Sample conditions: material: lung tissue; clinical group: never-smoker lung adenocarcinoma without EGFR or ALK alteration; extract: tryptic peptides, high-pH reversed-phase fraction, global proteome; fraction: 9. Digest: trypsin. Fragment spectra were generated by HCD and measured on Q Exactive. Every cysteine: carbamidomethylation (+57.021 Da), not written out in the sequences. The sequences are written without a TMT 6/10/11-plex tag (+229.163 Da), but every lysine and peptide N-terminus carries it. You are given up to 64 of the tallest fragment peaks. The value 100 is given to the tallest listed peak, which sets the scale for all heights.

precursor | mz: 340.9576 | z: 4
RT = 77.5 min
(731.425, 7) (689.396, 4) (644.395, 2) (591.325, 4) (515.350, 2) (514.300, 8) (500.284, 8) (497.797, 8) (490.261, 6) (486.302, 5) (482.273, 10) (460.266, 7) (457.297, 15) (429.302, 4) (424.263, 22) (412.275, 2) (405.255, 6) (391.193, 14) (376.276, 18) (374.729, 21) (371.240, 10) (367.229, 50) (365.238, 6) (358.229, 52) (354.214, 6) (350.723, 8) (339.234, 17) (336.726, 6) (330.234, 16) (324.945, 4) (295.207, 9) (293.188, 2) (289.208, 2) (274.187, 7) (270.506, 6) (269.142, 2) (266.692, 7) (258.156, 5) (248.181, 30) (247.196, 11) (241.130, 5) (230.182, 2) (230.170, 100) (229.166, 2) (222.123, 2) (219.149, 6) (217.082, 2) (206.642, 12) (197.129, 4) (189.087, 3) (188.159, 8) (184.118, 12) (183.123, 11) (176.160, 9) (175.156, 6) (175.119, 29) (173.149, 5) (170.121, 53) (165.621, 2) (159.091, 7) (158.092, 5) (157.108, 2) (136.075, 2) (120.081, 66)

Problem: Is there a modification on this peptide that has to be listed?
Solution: None to report.

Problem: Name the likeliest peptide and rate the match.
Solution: HFVSERK [very high, 99%]

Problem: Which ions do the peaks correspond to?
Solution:
376.276  y_1 +K
266.692  y_2++ +R
374.729  y_4++ +SE
424.263  y_5++ +V
497.797  y_6++ +F
367.229  b_1 +H
184.118  b_1++
514.300  b_2 +F
515.350  y_2-NH3
644.395  y_3-NH3
731.425  y_4-NH3
339.234  a_1
486.302  a_2
120.081  immonium F
230.170  whole tag

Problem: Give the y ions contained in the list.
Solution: y1, y2, y4, y5 and y6.

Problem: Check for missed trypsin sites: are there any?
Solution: 1 (after R6).

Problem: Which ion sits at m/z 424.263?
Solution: The peak at m/z 424.263 is assigned to y_5++, which represents the last 5 residues (VSERK), charge 2+.